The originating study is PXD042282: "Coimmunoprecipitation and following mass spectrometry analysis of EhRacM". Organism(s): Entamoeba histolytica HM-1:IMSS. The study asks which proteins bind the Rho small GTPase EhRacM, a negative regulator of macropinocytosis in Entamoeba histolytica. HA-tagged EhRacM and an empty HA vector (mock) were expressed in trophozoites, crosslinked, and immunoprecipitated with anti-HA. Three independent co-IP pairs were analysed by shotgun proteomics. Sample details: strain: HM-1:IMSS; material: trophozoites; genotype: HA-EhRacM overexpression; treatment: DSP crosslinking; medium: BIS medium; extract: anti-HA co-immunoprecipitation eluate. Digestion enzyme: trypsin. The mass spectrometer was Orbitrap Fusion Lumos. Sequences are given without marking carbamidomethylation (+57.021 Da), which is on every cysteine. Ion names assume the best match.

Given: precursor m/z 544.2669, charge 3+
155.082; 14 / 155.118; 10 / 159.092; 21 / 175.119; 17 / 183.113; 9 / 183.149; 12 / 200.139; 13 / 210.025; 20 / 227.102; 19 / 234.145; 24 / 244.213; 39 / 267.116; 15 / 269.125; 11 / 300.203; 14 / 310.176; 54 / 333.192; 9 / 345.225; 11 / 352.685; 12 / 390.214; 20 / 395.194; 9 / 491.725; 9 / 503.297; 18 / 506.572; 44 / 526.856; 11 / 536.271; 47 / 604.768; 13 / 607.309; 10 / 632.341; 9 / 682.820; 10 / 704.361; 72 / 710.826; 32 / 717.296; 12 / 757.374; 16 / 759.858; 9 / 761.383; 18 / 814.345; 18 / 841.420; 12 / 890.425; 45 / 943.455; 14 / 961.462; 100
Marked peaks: 310.176 y2 +YK, 536.271 y4 +PE, 607.309 y5 +A, 704.361 y6 +P, 352.685 y6++, 841.420 y7 +H, 710.826 y13++, 506.572 y14+++ +P, 183.149 a2, 269.125 internal PGN, 395.194 internal PAPE
Potential peptides:
- LPGNSASYHPAPEYK | 0.90
Modified residues: none; Monoisotopic mass: 1629.7787 Da; Precursor error: +0.1 ppm; Bond coverage: 7 of 14; Protein: Ribosome biogenesis protein BOP1 homolog (EHI_163740, C4M3V4); Position in protein: 189-203; Measured neutral mass: 1629.779 Da; Order not fixed by the main ion series: G3-Y8, P12-E13, Y14-K15